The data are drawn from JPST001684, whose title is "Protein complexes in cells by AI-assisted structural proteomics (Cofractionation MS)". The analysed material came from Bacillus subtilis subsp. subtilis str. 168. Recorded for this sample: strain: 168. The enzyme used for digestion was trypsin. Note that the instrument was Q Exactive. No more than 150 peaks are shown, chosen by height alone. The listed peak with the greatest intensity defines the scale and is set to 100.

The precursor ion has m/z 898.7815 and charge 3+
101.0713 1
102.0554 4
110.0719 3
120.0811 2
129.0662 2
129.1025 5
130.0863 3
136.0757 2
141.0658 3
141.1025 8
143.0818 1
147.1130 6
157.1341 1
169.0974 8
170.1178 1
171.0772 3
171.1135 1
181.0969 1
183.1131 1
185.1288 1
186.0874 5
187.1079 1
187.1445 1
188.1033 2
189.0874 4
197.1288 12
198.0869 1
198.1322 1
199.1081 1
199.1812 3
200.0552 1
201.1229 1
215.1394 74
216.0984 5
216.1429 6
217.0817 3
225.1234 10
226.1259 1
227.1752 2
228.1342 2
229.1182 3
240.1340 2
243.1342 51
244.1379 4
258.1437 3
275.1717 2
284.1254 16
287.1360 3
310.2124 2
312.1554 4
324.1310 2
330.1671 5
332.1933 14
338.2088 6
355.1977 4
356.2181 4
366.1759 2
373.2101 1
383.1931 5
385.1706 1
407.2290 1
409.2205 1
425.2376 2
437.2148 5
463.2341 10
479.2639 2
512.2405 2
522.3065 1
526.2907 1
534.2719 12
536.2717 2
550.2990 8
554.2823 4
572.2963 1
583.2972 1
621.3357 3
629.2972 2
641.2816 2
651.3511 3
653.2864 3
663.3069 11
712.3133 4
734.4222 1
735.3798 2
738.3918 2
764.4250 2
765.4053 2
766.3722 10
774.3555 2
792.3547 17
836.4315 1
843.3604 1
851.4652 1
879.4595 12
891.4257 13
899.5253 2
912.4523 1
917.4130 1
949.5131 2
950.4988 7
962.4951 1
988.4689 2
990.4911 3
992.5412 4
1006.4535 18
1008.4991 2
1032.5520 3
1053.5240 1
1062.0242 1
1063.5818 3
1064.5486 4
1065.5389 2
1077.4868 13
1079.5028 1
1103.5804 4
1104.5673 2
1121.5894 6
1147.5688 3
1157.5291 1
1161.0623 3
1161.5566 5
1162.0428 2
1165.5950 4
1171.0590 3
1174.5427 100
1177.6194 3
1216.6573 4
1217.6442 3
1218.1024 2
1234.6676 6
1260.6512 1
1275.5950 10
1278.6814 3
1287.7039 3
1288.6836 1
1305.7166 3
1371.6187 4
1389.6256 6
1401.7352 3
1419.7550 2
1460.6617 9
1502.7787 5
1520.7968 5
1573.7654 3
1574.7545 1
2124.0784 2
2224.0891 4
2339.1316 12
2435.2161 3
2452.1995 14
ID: ELLN[+0.9840]TLADHLLANTPADVEEAMGQK [almost certain, 98%]
Elemental formula: C115H188N30O42S | Calculated mass: 2693.3218 Da | Precursor mass error: +0.3 ppm | Explained intensity: 79% | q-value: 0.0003 | Protein match: Elongation factor Ts (tsf, P80700) | Protein positions: 90-114 | Observed mass: 2693.323 Da
What each peak is: {"147.1130": "y1", "275.1717": "y2", "332.1933": "y3", "463.2341": "y4", "534.2719": "y5", "663.3069": "y6", "792.3547": "y7", "891.4257": "y8", "1006.4535": "y9", "1077.4868": "y10", "1174.5427": "y11", "1275.5950": "y12", "1389.6256": "y13", "1460.6617": "y14", "1573.7654": "y15", "912.4523": "y17²⁺", "1062.0242": "y20²⁺", "2224.0891": "y21", "2339.1316": "y22", "2452.1995": "y23", "243.1342": "b2", "356.2181": "b3", "572.2963": "b5", "1008.4991": "b9", "1121.5894": "b10", "1234.6676": "b11", "1305.7166": "b12", "1419.7550": "b13", "1520.7968": "b14", "129.1025": "y1-H2O", "130.0863": "y1-NH3", "258.1437": "y2-NH3", "774.3555": "y7-H2O", "437.2148": "y8-H2O²⁺", "1157.5291": "y11-NH3", "629.2972": "y12-H2O²⁺", "1371.6187": "y13-H2O", "1053.5240": "y20-NH3²⁺", "1161.0623": "y22-H2O²⁺", "1218.1024": "y23-NH3²⁺", "225.1234": "b2-H2O", "338.2088": "b3-H2O", "554.2823": "b5-H2O", "990.4911": "b9-H2O", "1103.5804": "b10-H2O", "1104.5673": "b10-NH3", "1216.6573": "b11-H2O", "1217.6442": "b11-NH3", "1287.7039": "b12-H2O", "1288.6836": "b12-NH3", "1401.7352": "b13-H2O", "1502.7787": "b14-H2O", "836.4315": "b16-NH3²⁺", "102.0554": "a1", "215.1394": "a2", "141.1025": "int PA-CO", "157.1341": "int LA-CO", "169.0974": "int PA", "171.1135": "int TP-CO", "181.0969": "int TP-H2O", "185.1288": "int LA", "186.0874": "int AN", "188.1033": "int NT-CO", "189.0874": "int N[+0.9840]T-CO", "198.0869": "int NT-H2O", "199.1081": "int TP", "199.1812": "int LL-CO", "201.1229": "int LN[+0.9840]-CO", "216.0984": "int NT", "217.0817": "int N[+0.9840]T", "227.1752": "int LL", "229.1182": "int LN[+0.9840]", "284.1254": "int PAD", "287.1360": "int ANT", "312.1554": "int LN[+0.9840]T-H2O", "324.1310": "int ADH", "330.1671": "int LN[+0.9840]T", "366.1759": "int DHL", "383.1931": "int PADV", "385.1706": "int TPAD", "479.2639": "int DHLL", "641.2816": "int PADVEE", "101.0713": "imm Q", "110.0719": "imm H", "216.1429": "a2 13C", "226.1259": "b2-H2O 13C", "244.1379": "b2 13C", "1161.5566": "y22-H2O²⁺ 13C"}